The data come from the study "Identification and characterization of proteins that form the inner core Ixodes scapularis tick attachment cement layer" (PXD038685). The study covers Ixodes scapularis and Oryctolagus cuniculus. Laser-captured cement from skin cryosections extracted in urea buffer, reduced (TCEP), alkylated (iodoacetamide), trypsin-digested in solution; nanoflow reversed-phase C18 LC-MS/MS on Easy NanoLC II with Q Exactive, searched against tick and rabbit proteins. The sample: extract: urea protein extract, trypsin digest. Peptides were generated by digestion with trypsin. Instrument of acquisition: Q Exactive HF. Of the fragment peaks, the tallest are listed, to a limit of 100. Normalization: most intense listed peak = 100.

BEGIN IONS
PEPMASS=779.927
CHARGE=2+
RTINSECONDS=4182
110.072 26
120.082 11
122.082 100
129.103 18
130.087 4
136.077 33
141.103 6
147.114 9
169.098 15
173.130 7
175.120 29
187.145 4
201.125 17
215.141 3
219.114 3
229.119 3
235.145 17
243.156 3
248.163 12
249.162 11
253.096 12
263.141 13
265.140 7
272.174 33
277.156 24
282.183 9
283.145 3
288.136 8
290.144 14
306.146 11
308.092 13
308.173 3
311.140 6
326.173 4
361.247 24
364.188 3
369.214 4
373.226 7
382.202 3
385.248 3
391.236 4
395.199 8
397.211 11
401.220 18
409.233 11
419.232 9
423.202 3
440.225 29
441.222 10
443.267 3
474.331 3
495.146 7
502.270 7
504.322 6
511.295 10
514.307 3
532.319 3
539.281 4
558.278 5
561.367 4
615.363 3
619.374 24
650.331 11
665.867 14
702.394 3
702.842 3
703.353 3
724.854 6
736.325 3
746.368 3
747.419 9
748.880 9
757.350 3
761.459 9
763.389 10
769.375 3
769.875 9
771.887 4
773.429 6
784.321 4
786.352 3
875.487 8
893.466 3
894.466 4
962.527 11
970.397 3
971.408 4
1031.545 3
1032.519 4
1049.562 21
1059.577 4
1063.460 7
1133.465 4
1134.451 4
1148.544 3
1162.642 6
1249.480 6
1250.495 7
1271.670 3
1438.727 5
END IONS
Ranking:
  DLPALSSQQPLHPR (high)
Elemental formula: C68H111N21O21
Theoretical neutral mass: 1557.8263 Da
Backbone bonds with an ion: 11 of 13
Source protein: NADH-ubiquinone oxidoreductase 75 kDa subunit, mitochondrial (8027413, B7PBH7)
Residues: 681-694
Taxon: Ixodes scapularis
Neutral mass: 1557.839 Da
Labelled peaks:
272.174	y2+
175.120	y1+
110.072	Imm-H
619.374	y5+
1049.562	y9+
201.125	a2+
665.867	y12++
962.527	y8+
397.211	b4+
409.233	y3+
747.419	y6+
282.183	internal LPA
875.487	y7+
1162.642	y10+
369.214	a4+
1032.519	y9-NH3+
326.173	b3+
1031.545	y9-H2O+
229.119	b2+